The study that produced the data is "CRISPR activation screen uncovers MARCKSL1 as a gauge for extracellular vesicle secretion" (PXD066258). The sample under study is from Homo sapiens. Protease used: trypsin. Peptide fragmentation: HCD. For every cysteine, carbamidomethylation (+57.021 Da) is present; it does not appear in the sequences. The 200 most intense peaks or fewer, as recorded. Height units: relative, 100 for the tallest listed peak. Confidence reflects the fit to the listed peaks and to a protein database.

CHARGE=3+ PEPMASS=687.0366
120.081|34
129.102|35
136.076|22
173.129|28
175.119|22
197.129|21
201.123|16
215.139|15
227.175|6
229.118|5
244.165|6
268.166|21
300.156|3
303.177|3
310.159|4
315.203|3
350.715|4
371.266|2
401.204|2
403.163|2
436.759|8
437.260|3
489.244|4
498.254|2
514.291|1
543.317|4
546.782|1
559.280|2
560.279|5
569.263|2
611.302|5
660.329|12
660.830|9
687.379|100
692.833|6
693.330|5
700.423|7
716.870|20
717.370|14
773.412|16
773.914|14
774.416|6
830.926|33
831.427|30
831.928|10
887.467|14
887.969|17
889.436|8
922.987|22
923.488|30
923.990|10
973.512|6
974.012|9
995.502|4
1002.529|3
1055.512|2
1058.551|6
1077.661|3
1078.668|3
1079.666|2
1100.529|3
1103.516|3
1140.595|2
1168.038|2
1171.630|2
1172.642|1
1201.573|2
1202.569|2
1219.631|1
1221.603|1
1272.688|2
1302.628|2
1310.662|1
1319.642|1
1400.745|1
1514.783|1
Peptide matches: {"LTAIDILTTCAADIQRQR": 0.99}
Molecular formula: C86H151N27O29S
Calculated mass: 2058.0892 Da
Intensity explained: 56%
Measured neutral mass: 2058.088 Da
Order not fixed by the main ion series: C10-D13, I14-R16
Annotation:
y14^2	830.926
y14^2 M+1	831.427
y16^2 M+1	923.488
y1	175.119
y16^2	922.987
b2-18	197.129
b3-18	268.166
y12^2	716.870
y15^2 M+1	887.969
y13^2	773.412
internal ID-28	201.123
b2	215.139
y12^2 M+1	717.370
y15^2	887.467
y13^2 M+1	773.914
y11^2	660.329
y14^2 M+2	831.928
y16^2 M+2	923.990
y17^2 M+1	974.012
y11^2 M+1	660.830
y5	700.423
y17^2	973.512
internal IL	227.175
y13^2 M+2	774.416
internal ID	229.118
y5^2	350.715
internal AID	300.156
y9-17	1100.529
y2	303.177
internal TAID	401.204
y9^2	559.280
y10-17	1201.573
y11-17	1302.628
y10-17 M+1	1202.569
b5	514.291
y11	1319.642